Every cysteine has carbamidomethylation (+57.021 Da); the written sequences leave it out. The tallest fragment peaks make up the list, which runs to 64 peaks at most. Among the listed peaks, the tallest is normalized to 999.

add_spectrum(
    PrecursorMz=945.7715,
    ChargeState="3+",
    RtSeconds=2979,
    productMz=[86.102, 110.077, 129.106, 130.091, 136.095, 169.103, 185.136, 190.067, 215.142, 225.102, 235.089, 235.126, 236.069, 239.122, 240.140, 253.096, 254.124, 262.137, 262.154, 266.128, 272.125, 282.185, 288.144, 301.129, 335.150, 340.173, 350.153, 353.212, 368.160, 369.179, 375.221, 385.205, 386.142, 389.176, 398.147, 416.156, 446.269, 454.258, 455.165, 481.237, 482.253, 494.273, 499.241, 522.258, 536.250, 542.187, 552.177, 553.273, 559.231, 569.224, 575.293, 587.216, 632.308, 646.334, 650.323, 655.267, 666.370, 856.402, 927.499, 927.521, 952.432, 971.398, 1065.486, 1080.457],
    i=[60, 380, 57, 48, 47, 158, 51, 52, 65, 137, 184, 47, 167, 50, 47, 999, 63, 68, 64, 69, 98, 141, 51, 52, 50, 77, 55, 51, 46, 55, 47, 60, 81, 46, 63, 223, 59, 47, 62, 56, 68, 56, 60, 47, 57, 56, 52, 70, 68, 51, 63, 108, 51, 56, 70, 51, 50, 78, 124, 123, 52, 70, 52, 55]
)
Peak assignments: y(2) +DK 262.14 | y(3) +L 375.22 | y(4) +A 446.27 | y(5) +E 575.29 | y(5)^2 288.14 | y(6) +A 646.33 | y(9) +PAI 927.52 | b(2) +DH 253.10 | b(3) +Y 416.16 | b(5) +GN 587.22 | b(7)^2 +PS 386.14 | b(9) +SL 971.40 | y(1)-NH3 130.09 | b(2)-H2O 235.09 | b(3)-H2O 398.15 | b(4)-H2O 455.17 | b(5)-H2O 569.22 | a(2) 225.10 | int PSS 272.13 | int HY 301.13 | int PAIA 353.21 | int PSSL 385.21 | int PAIAE 482.25 | int PSSLH 522.26 | int PSSLHQ 650.32
Assignment: DHYGNPSSLHQFGTETHPAIAEALDK
Assignment confidence: 0.90
Modified residues: none
Theoretical neutral mass: 2834.3260 Da
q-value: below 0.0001
Neutral mass: 2834.293 Da

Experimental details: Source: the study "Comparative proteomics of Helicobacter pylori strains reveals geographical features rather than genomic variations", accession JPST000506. The sample: organism: Helicobacter pylori. Enzyme: trypsin.